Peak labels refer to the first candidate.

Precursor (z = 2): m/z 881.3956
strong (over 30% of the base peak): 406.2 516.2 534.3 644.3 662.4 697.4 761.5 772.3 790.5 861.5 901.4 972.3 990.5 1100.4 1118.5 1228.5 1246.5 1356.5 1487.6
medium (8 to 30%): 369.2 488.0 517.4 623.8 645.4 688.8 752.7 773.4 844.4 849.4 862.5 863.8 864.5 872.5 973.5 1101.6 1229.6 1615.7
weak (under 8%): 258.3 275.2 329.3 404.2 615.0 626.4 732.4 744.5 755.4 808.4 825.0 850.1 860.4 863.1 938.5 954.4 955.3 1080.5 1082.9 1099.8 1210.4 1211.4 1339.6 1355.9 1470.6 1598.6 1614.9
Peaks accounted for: y(2) = 275.2; b(3) = 369.2; y(3) = 406.2; b(4) = 516.2; y(4) = 534.3; y(10)²⁺ = 623.8; b(5)-H2O = 626.4; b(5) = 644.3; b(5) M+1 = 645.4; y(5) = 662.4; y(11)²⁺ = 697.4; b(6)-NH3 = 755.4; y(12)²⁺ = 761.5; b(6) = 772.3; b(6) M+1 = 773.4; y(6) = 790.5; y(7)-NH3 = 844.4; y(7) = 861.5; y(7) M+1 = 862.5; prec-H2O²⁺ = 872.5; b(7) = 901.4; b(8)-H2O = 954.4; b(8)-NH3 = 955.3; b(8) = 972.3; y(8) = 990.5; b(9) = 1100.4; b(9) M+1 = 1101.6; y(9) = 1118.5; b(10)-H2O = 1210.4; b(10)-NH3 = 1211.4; b(10) = 1228.5; y(10) = 1246.5; b(11)-NH3 = 1339.6; b(11) = 1356.5; b(12)-NH3 = 1470.6; b(12) = 1487.6; b(13)-NH3 = 1598.6; b(13) = 1615.7
Leading candidate: (pyro)-QEQFQQEAQQQMQK 99%
PTMs: cyclisation to pyroglutamate on the N-terminus; Mass error: -1.2 ppm; Bond coverage: 12 of 13; Source protein: Membrane protein (BatF92_02180, A0A0P0F000); Residues: 99-112; Protein's organism: Bacteroides thetaiotaomicron; Measured neutral mass: 1760.777 Da; Stretches of unproven order: Q1-E2

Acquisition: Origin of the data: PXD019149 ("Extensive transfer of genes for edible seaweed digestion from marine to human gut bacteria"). The sample material stems from Bacteroides thetaiotaomicron. Sample conditions: strain: 3731. The peptides come from proteins digested with trypsin. Fragmentation was carried out by CID, with LTQ Orbitrap Classic as the instrument. Fragment m/z values are accurate only to about 0.5.